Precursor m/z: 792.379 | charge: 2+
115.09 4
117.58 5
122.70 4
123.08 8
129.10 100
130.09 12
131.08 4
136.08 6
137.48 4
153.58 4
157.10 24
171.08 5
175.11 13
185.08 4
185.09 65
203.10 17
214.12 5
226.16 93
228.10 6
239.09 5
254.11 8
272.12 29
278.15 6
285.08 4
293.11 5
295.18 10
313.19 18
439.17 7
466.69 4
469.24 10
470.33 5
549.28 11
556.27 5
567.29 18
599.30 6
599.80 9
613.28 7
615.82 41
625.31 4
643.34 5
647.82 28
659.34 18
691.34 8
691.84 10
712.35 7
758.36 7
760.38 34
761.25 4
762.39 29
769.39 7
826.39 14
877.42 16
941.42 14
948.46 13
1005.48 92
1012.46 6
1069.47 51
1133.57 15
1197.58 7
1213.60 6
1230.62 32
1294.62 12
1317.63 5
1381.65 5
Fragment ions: imm Y (136.08) | a2 (175.11) | b2-18 (185.09) | b2 (203.10) | b3-18 (272.12) | y2-17 (293.11) | int SPK-18 (295.18) | int SPK (313.19) | y3-18 (439.17) | int PKGAD (469.24) | y10-64^2+ (567.29) | y10^2+ (599.30) | y4 (613.28) | y11-64^2+ (615.82) | b7 (643.34) | y11^2+ (647.82) | y12-64^2+ (659.34) | y12^2+ (691.34) | y12^2+ isotope (691.84) | y5 (712.35) | b8 (758.36) | precursor-64^2+ (760.38) | y6-64 (762.39) | y6 (826.39) | y7-64 (877.42) | y7 (941.42) | y8-64 (948.46) | y9-64 (1005.48) | y8 (1012.46) | y9 (1069.47) | y10-64 (1133.57) | y10 (1197.58) | y11-64 (1230.62) | y11 (1294.62) | y12 (1381.65)
Best match: TTSPKGADNVRM[Oxidation]QY (prob. 0.99)
PTMs: oxidation on M12
Bond coverage: 9 of 13
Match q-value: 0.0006
Species: Nitrospira moscoviensis
Neutral mass: 1582.743 Da
Order taken from the database: R11-Y14

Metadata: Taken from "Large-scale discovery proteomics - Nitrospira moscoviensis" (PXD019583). Origin (species): Nitrospira moscoviensis. Sample conditions: strain: M-1; genome: NZ_CP011801.1; material: cells; medium: NOB mineral salts medium with nitrite; setting: membrane bioreactor, steady state; extract: membrane protein fraction (DDM solubilised). Protease used: chymotrypsin. The peptides were measured on Q Exactive.